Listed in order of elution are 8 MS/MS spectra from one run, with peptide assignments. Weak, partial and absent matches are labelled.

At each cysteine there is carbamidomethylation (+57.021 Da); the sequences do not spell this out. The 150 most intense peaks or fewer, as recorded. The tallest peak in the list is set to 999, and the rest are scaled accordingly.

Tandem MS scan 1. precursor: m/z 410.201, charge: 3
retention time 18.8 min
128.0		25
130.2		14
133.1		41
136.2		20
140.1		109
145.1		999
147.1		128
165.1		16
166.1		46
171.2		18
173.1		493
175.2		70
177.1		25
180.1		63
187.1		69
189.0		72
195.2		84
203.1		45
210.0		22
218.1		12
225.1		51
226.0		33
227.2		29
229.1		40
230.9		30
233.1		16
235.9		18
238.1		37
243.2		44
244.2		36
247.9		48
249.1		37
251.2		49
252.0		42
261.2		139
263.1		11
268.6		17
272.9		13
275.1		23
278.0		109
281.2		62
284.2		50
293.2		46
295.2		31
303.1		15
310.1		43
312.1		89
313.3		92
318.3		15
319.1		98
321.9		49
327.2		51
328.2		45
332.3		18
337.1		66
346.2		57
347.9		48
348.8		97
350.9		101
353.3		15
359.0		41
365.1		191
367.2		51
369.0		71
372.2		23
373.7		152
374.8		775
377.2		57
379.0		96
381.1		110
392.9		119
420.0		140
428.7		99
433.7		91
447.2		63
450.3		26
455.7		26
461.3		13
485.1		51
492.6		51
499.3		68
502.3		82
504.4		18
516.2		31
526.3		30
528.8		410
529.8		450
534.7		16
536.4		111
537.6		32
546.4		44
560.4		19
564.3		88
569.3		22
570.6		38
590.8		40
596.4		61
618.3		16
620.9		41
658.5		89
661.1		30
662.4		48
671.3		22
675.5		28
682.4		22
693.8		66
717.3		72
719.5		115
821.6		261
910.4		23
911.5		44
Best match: TAAEHESELNK
Assignment confidence: secure
Also possible: none in contention
Modifications: none | Explained intensity: 26% | Cleavages seen: 5 of 10
Fragment annotation:
* 145.1 = a2
* 147.1 = y1
* 173.1 = b2
* 261.2 = y2
* 528.8 = y9^2
* 564.3 = y10^2
* 719.5 = y6

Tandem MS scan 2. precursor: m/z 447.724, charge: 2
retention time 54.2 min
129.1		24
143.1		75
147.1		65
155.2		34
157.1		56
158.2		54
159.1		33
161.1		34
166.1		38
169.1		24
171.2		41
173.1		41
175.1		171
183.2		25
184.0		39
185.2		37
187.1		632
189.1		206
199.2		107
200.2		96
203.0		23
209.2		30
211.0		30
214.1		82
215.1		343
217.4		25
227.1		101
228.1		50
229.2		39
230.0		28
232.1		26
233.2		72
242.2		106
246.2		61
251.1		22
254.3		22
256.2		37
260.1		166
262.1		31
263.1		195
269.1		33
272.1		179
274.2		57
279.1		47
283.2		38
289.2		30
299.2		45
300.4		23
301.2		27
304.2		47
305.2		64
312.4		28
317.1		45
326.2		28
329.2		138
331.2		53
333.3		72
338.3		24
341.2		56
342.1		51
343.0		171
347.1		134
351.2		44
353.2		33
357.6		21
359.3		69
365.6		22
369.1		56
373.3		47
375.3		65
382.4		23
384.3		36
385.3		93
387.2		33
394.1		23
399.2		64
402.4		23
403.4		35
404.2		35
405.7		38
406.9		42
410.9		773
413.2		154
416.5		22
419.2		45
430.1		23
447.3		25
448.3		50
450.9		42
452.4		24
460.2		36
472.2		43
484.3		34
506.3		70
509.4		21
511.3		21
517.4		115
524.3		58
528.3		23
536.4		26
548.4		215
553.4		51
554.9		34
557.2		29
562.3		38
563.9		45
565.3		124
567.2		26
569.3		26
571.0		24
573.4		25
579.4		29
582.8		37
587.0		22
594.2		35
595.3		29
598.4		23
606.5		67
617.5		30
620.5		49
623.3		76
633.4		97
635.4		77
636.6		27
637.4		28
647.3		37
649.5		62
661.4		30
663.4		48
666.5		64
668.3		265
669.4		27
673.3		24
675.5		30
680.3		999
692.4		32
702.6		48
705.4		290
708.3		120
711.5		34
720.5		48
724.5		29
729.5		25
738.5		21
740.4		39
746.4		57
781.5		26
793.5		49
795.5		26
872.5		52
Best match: TLDNFER
Assignment confidence: probable
Also possible: none in contention
Modifications: none | Explained intensity: 21% | Cleavages seen: 4 of 6
Fragment annotation:
* 175.1 = y1
* 187.1 = a2
* 215.1 = b2
* 304.2 = y2
* 565.3 = y4
* 680.3 = y5

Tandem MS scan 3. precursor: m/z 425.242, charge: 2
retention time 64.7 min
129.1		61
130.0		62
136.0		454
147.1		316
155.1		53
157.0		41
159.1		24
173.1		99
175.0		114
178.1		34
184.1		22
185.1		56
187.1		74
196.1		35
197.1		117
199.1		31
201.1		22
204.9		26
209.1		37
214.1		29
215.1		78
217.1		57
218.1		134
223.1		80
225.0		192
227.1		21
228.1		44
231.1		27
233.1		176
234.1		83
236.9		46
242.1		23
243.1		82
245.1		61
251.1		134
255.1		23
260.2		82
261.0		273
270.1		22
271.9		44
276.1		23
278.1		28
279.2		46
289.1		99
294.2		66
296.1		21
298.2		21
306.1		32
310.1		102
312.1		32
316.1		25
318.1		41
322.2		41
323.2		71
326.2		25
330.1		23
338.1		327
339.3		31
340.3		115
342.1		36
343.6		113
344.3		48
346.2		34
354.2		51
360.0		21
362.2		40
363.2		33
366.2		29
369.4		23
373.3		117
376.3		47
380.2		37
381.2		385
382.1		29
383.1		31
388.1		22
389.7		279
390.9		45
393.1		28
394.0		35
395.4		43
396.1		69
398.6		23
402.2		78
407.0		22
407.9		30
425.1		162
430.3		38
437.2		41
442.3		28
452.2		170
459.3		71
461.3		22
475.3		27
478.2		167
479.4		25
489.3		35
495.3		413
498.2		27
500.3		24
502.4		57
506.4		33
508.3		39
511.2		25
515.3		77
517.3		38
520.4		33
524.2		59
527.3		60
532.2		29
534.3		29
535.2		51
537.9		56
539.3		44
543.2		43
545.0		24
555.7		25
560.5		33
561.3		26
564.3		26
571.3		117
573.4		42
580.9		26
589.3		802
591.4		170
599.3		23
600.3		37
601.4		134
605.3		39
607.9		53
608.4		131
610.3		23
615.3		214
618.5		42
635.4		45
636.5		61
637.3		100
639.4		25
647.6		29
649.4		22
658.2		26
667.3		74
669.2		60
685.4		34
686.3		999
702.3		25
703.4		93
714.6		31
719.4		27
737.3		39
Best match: YPSEIIK
Assignment confidence: probable
Also possible: none in contention
Modifications: none | Explained intensity: 27% | Cleavages seen: 5 of 6
Fragment annotation:
* 147.1 = y1
* 233.1 = a2
* 243.1 = y2-NH3 or b2-H2O
* 260.2 = y2
* 261.0 = b2
* 330.1 = b3-H2O
* 343.6 = y6^2
* 373.3 = y3
* 571.3 = y5-H2O
* 589.3 = y5
* 685.4 = b6-H2O
* 686.3 = y6
* 703.4 = b6

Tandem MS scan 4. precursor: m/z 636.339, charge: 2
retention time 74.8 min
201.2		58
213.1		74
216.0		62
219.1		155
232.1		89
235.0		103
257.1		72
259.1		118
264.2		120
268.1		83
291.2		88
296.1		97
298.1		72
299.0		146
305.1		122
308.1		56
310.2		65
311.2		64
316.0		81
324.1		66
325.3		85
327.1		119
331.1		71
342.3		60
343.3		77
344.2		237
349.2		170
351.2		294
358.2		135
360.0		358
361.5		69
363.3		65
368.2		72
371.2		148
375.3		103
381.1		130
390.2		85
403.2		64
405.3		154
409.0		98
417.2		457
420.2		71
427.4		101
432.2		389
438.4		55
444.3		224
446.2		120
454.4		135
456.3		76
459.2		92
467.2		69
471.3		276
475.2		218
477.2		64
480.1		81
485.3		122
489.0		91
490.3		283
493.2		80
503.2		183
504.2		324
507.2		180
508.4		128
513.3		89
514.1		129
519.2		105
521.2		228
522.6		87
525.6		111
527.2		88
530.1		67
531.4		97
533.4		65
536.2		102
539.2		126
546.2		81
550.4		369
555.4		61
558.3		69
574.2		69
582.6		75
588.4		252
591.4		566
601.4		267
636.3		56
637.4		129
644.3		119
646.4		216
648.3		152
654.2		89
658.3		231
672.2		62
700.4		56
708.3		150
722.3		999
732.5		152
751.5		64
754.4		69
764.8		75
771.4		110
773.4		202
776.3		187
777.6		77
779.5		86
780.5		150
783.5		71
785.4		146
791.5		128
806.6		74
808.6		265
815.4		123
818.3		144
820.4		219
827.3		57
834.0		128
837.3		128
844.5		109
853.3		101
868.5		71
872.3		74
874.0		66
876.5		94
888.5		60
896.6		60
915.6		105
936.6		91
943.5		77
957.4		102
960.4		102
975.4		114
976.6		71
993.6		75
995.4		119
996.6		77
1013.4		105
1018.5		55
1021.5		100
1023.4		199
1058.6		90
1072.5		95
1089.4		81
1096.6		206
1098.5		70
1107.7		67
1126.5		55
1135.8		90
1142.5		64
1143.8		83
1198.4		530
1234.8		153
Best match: not identified

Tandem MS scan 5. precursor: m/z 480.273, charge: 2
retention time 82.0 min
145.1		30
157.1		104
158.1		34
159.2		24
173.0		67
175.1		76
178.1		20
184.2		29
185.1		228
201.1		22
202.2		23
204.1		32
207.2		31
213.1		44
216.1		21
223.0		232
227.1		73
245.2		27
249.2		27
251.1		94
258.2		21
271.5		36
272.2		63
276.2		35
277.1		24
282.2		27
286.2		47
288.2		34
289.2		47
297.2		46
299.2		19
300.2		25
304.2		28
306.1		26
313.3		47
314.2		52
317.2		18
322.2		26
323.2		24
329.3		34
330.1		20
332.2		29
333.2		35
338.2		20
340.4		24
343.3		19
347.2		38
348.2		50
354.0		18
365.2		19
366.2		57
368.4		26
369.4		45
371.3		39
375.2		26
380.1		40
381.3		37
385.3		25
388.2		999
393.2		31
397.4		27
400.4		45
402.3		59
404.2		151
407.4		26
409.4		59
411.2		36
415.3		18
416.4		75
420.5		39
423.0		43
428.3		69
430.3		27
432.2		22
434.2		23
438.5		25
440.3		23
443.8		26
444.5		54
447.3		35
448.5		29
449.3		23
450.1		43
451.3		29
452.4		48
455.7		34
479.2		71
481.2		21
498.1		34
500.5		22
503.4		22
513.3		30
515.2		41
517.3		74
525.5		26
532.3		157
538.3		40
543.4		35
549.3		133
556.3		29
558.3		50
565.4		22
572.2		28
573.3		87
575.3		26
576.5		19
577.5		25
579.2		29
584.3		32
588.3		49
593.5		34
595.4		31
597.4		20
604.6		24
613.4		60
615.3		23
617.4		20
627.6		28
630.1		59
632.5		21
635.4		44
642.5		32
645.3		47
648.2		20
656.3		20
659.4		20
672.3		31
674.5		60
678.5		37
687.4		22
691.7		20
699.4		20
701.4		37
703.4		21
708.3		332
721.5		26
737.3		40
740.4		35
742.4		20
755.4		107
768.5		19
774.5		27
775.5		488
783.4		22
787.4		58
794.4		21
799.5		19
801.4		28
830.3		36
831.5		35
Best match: LAPEFINR
Assignment confidence: probable
Also possible: none in contention
Modifications: none | Explained intensity: 31% | Cleavages seen: 6 of 7
Fragment annotation:
* 157.1 = y1-H2O or a2
* 175.1 = y1
* 185.1 = b2
* 282.2 = b3
* 289.2 = y2
* 388.2 = y6^2
* 393.2 = b4-H2O
* 402.3 = y3
* 411.2 = b4
* 532.3 = y4-NH3
* 549.3 = y4
* 558.3 = b5
* 775.5 = y6

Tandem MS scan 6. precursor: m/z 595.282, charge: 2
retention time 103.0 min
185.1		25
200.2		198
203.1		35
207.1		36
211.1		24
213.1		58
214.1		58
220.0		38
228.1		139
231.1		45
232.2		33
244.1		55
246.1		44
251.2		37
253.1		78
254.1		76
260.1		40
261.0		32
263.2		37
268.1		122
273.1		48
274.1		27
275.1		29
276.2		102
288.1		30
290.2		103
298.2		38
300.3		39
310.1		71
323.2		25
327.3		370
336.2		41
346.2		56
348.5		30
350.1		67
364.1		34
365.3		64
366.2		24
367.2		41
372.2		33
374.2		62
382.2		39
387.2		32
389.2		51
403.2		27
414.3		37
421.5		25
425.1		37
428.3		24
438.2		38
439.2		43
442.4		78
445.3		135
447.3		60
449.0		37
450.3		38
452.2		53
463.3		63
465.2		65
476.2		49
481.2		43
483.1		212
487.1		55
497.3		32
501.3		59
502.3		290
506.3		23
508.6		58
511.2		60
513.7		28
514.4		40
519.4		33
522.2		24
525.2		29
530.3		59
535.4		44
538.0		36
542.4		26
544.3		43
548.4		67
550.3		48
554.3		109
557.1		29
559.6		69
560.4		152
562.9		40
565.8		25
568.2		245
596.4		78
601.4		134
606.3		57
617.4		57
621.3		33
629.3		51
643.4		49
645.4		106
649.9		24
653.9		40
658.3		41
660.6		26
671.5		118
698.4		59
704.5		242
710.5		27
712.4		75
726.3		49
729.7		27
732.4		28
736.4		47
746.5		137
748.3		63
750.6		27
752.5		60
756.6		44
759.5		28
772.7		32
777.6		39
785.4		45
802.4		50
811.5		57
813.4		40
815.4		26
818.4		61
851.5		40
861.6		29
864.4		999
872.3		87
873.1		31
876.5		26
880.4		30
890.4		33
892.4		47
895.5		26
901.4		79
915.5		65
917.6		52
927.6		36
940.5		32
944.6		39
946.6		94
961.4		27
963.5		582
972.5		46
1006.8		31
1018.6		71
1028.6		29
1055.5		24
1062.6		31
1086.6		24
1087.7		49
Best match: not identified

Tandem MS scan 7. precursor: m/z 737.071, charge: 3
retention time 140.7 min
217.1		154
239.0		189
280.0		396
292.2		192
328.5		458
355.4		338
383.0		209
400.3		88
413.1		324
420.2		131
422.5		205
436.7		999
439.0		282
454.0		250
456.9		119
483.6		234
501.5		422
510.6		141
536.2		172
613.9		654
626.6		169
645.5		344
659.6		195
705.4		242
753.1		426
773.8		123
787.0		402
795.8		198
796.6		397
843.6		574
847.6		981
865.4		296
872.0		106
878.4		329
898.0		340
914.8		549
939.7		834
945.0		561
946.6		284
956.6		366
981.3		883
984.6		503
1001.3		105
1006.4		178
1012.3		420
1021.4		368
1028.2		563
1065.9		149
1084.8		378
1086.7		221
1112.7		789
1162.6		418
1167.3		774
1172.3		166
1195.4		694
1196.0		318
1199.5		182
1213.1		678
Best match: unassigned

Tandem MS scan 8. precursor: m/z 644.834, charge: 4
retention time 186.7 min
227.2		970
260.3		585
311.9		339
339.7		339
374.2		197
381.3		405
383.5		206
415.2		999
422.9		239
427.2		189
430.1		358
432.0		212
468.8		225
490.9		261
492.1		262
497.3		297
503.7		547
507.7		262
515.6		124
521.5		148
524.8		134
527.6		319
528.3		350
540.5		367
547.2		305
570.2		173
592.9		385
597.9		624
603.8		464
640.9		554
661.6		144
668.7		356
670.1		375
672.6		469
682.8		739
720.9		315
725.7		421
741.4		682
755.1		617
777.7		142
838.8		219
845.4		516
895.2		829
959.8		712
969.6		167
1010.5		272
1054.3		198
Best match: no peptide assigned

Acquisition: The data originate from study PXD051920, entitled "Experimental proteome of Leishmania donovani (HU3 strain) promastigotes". The sample material stems from Leishmania donovani. Peptides were generated by digestion with trypsin. Data acquired on LTQ Orbitrap Velos. Low-resolution MS/MS; allow 0.5 m/z on fragment masses.